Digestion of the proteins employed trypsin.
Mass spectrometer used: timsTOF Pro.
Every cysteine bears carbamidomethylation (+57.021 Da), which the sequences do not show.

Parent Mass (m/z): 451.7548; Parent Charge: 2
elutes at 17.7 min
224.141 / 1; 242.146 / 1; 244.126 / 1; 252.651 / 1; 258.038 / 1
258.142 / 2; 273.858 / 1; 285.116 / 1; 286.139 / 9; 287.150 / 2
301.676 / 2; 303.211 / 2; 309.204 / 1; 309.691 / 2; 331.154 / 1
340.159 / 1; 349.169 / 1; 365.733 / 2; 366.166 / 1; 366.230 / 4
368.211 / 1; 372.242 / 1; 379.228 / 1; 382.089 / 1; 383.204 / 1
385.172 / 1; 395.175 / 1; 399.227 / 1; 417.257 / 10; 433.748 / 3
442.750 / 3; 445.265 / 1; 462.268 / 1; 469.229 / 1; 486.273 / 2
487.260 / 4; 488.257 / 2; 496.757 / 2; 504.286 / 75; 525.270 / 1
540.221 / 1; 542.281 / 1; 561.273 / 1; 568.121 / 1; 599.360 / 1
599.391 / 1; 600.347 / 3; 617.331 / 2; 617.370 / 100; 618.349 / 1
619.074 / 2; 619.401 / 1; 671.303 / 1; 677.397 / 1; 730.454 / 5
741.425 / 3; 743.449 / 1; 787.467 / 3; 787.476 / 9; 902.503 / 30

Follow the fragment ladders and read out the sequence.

For precursor m/z 451.7548 and charge 2+: neutral mass 901.495 Da.

Here is the y series, read from the C-terminus and starting from water plus a proton (19.018):
y2 303.211: +284.193 = perhaps K + R (order unknown)
y3 417.257: +114.046 = N
y4 504.286: +87.029 = S
y5 617.370: +113.084 = L/I
y6 730.454: +113.084 = L/I
y7 787.476: +57.022 = G
From the end of the y ladder to the whole peptide (MH+): 115.03 = D

Start at 1.007 (a proton) and follow the b series from the N-terminus:
b ion 286.139: +285.132 = perhaps E + R, or V + W (order unknown)
b ion 399.227: +113.088 = L/I

Result: DGLLSN[284.193 Da], incomplete where a mass is shown. Mass does not tell L from I, so L stands for either.

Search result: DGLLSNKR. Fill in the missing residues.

Gap 284.193 -> KR (284.196)
Whole peptide: calculated 901.498 Da, measured 901.495.

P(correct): 99%
Peak labels: 303.21 y2 | 417.26 y3 | 504.29 y4 | 252.65 y4^2 | 617.37 y5 | 730.45 y6 | 365.73 y6^2 | 787.48 y7 | 286.14 b3 | 399.23 b4 | 486.27 y4-H2O | 487.26 y4-NH3 | 599.36 y5-H2O | 600.35 y5-NH3 | 258.14 a3 | 442.75 precursor-H2O^2 | 902.50 precursor